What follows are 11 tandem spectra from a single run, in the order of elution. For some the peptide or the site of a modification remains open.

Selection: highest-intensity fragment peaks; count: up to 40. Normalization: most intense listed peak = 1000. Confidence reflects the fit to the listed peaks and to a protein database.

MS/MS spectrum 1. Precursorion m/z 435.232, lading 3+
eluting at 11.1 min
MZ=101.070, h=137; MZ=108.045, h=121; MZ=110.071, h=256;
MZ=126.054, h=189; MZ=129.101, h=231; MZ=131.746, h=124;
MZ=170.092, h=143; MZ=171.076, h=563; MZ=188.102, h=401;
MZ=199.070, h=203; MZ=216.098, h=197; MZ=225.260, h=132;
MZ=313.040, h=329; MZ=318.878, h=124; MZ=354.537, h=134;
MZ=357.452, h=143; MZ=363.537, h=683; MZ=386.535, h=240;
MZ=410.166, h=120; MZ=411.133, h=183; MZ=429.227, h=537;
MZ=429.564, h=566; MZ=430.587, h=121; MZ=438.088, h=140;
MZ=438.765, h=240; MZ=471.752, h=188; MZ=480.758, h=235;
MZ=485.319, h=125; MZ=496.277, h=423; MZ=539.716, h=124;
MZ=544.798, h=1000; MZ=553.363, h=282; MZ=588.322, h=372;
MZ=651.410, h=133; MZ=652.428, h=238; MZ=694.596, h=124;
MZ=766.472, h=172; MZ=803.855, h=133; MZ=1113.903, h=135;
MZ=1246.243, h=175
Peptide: QSPDSHVHLRK
Confidence in the match: very strong
Peak annotations:
* 553.363 = y4
* 652.428 = y5
* 438.765 = y7^2
* 496.277 = y8^2
* 544.798 = y9^2
* 363.537 = y9^3
* 588.322 = y10^2
* 216.098 = b2
* 129.101 = y1-18
* 199.070 = b2-17
* 410.166 = b4-18
* 101.070 = a1
* 188.102 = a2
* 429.227 = precursor-18^3
* 429.564 = precursor-17^3
* 110.071 = Imm-H

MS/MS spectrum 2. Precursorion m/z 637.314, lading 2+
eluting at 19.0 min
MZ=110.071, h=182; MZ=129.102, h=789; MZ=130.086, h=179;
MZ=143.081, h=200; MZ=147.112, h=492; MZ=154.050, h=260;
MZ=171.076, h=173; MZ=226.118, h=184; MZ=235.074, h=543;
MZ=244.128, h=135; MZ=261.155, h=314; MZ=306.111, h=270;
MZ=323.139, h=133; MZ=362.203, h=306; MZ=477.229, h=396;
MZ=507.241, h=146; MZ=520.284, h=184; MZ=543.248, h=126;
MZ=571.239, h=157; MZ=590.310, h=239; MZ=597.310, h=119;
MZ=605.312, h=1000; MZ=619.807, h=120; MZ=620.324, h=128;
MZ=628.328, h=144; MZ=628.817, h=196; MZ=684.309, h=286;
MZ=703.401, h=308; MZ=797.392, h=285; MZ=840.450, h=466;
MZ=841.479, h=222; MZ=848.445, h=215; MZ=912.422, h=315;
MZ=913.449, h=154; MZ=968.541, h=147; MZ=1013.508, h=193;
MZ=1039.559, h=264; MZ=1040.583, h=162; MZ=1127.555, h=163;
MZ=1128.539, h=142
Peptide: SM[+15.9949]AQHLIDTNK
Confidence in the match: very strong
Peak annotations:
* 147.112 = y1
* 261.155 = y2
* 362.203 = y3
* 477.229 = y4
* 590.310 = y5
* 703.401 = y6
* 840.450 = y7
* 1039.559 = y9
* 520.284 = y9^2
* 235.074 = b2
* 306.111 = b3
* 571.239 = b5
* 684.309 = b6
* 797.392 = b7
* 912.422 = b8
* 507.241 = b9^2
* 129.102 = y1-18
* 130.086 = y1-17
* 244.128 = y2-17
* 171.076 = b2-64
* 605.312 = precursor-64^2
* 110.071 = Imm-H

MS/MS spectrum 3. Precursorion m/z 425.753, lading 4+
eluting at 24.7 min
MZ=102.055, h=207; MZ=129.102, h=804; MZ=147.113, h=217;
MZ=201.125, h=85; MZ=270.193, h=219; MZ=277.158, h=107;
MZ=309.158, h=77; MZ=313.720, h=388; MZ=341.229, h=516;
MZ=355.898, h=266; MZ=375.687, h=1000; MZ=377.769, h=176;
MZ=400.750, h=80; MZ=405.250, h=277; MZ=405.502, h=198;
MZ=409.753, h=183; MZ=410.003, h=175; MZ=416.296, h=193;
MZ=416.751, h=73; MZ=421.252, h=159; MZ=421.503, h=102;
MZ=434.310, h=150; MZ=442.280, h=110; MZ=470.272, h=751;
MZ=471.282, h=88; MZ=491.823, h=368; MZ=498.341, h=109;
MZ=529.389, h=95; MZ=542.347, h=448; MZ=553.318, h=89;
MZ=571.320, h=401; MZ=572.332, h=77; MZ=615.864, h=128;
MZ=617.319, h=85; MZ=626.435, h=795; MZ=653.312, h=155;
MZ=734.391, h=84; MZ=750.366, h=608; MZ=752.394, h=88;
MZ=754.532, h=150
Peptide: RIAEM[+15.9949]TDIKPILRK
Confidence in the match: very strong
Peak annotations:
* 147.113 = y1
* 416.296 = y3
* 626.435 = y5
* 313.720 = y5^2
* 754.532 = y6
* 377.769 = y6^2
* 434.310 = y7^2
* 491.823 = y8^2
* 542.347 = y9^2
* 615.864 = y10^2
* 270.193 = b2
* 341.229 = b3
* 470.272 = b4
* 309.158 = b5^2
* 129.102 = y1-18
* 442.280 = a4
* 409.753 = precursor-64^4
* 421.252 = precursor-18^4
* 102.055 = Imm-E
* 410.003 = precursor-64^4 M+1
* 421.503 = precursor-18^4 M+1

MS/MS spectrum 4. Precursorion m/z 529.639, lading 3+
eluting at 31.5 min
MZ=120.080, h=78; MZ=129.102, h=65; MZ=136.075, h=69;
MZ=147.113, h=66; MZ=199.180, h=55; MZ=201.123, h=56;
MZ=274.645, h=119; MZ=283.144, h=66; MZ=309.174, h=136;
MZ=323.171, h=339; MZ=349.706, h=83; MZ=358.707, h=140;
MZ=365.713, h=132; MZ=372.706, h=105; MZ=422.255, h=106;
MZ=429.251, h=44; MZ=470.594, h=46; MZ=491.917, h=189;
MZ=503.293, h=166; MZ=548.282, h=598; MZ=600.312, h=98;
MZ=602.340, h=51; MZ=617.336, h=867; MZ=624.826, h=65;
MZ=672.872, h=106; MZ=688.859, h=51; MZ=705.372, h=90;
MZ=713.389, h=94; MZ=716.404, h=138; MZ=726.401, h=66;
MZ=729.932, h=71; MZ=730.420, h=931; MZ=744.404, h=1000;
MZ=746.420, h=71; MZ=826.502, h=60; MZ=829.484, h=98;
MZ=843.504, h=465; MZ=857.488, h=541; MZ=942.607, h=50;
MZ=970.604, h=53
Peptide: EVRYPVILNAREK
Confidence in the match: very strong
Peak annotations:
* 147.113 = y1
* 503.293 = y4
* 617.336 = y5
* 309.174 = y5^2
* 730.420 = y6
* 365.713 = y6^2
* 843.504 = y7
* 422.255 = y7^2
* 548.282 = b4
* 274.645 = b4^2
* 323.171 = b5^2
* 744.404 = b6
* 372.706 = b6^2
* 857.488 = b7
* 429.251 = b7^2
* 129.102 = y1-18
* 600.312 = y5-17
* 713.389 = y6-17
* 201.123 = a2
* 716.404 = a6
* 136.075 = Imm-Y

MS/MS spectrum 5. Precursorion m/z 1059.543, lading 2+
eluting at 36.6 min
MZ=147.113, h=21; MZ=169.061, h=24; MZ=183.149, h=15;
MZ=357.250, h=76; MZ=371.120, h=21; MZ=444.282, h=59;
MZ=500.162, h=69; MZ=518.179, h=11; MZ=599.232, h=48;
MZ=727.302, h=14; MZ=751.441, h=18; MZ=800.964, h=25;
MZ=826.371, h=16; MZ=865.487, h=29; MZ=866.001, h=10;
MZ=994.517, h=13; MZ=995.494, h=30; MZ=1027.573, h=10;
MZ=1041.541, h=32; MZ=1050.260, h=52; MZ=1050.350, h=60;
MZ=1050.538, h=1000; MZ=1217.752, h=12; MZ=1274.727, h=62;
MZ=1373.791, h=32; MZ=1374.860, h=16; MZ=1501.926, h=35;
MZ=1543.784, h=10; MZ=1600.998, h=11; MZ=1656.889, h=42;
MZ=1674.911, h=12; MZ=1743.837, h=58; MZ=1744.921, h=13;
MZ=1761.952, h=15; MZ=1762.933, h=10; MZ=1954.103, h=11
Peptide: [+42.0106]-SGSDEVQVGQQRTFISPIK
Confidence in the match: strong
Peak annotations:
* 147.113 = y1
* 357.250 = y3
* 444.282 = y4
* 1274.727 = y11
* 1373.791 = y12
* 800.964 = y14^2
* 865.487 = y15^2
* 518.179 = b5
* 169.061 = b2-18
* 371.120 = b4-18
* 500.162 = b5-18
* 599.232 = b6-18
* 826.371 = b8-18
* 1743.837 = b16-18
* 1050.538 = precursor-18^2

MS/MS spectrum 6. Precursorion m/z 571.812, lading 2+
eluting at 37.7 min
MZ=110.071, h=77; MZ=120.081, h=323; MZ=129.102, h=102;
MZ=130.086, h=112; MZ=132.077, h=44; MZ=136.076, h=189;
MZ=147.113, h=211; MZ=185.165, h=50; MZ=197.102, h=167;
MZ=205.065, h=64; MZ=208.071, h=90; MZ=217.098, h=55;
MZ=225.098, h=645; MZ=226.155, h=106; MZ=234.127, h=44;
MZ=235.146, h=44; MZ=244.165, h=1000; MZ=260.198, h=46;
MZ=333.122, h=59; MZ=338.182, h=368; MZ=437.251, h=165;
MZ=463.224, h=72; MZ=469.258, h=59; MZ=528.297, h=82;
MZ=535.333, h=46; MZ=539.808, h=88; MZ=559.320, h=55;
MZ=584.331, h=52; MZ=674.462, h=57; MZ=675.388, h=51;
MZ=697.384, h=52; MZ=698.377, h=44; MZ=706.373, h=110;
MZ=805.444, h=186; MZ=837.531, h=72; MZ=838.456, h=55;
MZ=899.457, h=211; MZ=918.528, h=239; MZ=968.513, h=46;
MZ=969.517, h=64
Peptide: SHLVFSIDPK
Confidence in the match: strong
Peak annotations:
* 147.113 = y1
* 244.165 = y2
* 706.373 = y6
* 805.444 = y7
* 918.528 = y8
* 528.297 = y9^2
* 225.098 = b2
* 338.182 = b3
* 437.251 = b4
* 899.457 = b8
* 129.102 = y1-18
* 130.086 = y1-17
* 226.155 = y2-18
* 197.102 = a2
* 110.071 = Imm-H
* 120.081 = Imm-F

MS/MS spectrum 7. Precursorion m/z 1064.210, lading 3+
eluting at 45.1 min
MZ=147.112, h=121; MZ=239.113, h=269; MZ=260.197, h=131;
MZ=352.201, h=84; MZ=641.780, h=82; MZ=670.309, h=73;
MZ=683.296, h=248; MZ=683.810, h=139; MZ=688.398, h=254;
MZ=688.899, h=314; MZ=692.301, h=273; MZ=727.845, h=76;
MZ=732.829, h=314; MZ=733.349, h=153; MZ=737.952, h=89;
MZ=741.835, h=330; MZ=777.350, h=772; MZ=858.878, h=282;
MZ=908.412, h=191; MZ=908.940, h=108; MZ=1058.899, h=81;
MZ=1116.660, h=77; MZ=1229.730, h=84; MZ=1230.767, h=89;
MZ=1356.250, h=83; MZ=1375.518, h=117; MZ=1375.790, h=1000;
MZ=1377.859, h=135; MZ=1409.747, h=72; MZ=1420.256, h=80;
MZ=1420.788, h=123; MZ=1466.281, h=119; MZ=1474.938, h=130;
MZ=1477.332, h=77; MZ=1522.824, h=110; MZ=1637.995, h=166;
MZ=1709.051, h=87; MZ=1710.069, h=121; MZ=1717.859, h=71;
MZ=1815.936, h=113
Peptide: THIQDNHDGTYTVAYVPDVTGRYTILIK
Confidence in the match: strong
Peak annotations:
* 147.112 = y1
* 260.197 = y2
* 1375.790 = y12
* 688.398 = y12^2
* 239.113 = b2
* 352.201 = b3
* 641.780 = b11^2
* 692.301 = b12^2
* 741.835 = b13^2
* 777.350 = b14^2
* 858.878 = b15^2
* 908.412 = b16^2
* 683.296 = b12-18^2
* 732.829 = b13-18^2
* 688.899 = y12^2 M+1

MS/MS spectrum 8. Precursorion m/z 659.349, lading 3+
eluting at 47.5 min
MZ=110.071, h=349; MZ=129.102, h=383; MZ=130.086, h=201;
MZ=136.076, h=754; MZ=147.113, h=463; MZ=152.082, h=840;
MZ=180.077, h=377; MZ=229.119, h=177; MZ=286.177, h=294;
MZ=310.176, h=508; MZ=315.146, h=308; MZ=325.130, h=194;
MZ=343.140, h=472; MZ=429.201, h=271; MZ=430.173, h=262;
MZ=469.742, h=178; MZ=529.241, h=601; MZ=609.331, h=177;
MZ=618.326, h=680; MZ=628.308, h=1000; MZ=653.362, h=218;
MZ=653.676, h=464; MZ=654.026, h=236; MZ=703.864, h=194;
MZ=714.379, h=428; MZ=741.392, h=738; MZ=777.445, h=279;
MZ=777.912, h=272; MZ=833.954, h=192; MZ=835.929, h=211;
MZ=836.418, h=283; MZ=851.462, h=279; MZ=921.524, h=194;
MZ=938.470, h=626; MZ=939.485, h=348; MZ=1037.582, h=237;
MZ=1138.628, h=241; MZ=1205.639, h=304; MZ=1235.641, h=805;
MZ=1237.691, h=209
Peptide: [+42.0106]-HYSVVLPTVSHSGFLYK
Confidence in the match: very strong
Peak annotations:
* 147.113 = y1
* 310.176 = y2
* 714.379 = y6
* 938.470 = y8
* 469.742 = y8^2
* 1235.641 = y11
* 618.326 = y11^2
* 180.077 = b1
* 343.140 = b2
* 430.173 = b3
* 529.241 = b4
* 628.308 = b5
* 741.392 = b6
* 939.485 = b8
* 703.864 = b13^2
* 129.102 = y1-18
* 130.086 = y1-17
* 325.130 = b2-18
* 152.082 = a1
* 315.146 = a2
* 653.676 = precursor-17^3
* 286.177 = SVV internal
* 110.071 = Imm-H
* 136.076 = Imm-Y

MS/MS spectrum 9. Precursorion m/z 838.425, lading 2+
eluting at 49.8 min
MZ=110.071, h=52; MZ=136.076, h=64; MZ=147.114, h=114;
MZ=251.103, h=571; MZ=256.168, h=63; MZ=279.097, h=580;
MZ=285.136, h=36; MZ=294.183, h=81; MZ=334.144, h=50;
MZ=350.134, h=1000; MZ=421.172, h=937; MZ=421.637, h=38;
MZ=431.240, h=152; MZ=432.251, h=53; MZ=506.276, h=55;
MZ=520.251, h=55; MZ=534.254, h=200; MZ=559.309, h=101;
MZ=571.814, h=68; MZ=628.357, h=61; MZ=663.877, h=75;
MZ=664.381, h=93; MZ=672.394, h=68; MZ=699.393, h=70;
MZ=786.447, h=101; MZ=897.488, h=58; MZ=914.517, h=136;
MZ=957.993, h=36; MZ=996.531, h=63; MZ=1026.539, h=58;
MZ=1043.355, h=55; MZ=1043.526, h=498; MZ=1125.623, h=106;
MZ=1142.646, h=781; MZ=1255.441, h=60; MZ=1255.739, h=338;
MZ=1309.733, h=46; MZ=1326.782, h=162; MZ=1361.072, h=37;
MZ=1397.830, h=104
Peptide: DYAAIVEQNLQHFK
Confidence in the match: very strong
Peak annotations:
* 147.114 = y1
* 294.183 = y2
* 431.240 = y3
* 559.309 = y4
* 672.394 = y5
* 1043.526 = y8
* 699.393 = y12^2
* 279.097 = b2
* 350.134 = b3
* 421.172 = b4
* 534.254 = b5
* 251.103 = a2
* 256.168 = AAI internal
* 285.136 = HF internal
* 110.071 = Imm-H
* 136.076 = Imm-Y

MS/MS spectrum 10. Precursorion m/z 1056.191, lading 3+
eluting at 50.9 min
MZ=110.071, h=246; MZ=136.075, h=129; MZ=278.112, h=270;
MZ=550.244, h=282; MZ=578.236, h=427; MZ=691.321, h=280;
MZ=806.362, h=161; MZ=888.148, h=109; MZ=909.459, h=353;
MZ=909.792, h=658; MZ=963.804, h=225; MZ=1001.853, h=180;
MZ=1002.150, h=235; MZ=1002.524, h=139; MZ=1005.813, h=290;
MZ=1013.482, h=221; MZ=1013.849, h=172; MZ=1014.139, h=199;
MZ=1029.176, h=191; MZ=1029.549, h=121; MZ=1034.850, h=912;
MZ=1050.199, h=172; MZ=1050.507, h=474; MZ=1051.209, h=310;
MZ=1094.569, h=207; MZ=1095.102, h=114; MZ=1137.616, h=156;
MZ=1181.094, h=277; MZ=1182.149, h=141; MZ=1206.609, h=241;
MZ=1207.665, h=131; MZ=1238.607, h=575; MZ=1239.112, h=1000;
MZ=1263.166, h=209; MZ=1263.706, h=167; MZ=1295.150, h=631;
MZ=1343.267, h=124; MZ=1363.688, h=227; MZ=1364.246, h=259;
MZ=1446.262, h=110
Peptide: YNYHLDSSGSYVFENTVATVM[+15.9949]ALRREK
Confidence in the match: weak
Peak annotations:
* 1181.094 = y21^2
* 1238.607 = y22^2
* 1295.150 = y23^2
* 1363.688 = y24^2
* 909.459 = y24^3
* 278.112 = b2
* 578.236 = b4
* 691.321 = b5
* 1206.609 = y22-64^2
* 550.244 = a4
* 1034.850 = precursor-64^3
* 1050.507 = precursor-17^3
* 110.071 = Imm-H
* 136.075 = Imm-Y
* 909.792 = y24^3 M+1
* 1239.112 = y22^2 M+1

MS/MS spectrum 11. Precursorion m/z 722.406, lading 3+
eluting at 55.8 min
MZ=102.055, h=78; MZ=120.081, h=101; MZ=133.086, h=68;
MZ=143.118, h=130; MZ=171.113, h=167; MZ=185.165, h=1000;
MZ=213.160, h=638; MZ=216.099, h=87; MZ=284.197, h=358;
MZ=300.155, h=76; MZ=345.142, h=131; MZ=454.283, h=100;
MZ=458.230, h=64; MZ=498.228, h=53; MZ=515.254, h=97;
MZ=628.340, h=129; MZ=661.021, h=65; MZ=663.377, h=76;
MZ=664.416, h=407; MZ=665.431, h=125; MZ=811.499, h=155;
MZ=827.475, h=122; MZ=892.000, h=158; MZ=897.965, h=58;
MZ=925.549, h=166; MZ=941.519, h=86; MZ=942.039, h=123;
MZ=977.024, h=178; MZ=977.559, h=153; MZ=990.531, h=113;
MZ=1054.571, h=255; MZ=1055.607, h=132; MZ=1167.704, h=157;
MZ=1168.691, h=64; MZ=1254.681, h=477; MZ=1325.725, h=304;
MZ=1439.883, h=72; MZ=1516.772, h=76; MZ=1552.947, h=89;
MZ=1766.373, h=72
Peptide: LVAVETNLASLENFPIGHLK
Confidence in the match: strong
Peak annotations:
* 454.283 = y4
* 664.416 = y6
* 1054.571 = y9
* 1254.681 = y11
* 1325.725 = y12
* 663.377 = y12^2
* 941.519 = y17^2
* 977.024 = y18^2
* 213.160 = b2
* 284.197 = b3
* 185.165 = a2
* 143.118 = VA-28 internal
* 171.113 = VA internal
* 216.099 = TN internal
* 300.155 = AVE internal
* 345.142 = ETN internal
* 102.055 = Imm-E
* 120.081 = Imm-F

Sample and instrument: The sample was prepared from Homo sapiens. Digestion enzyme: trypsin. Spectra were acquired by HCD fragmentation.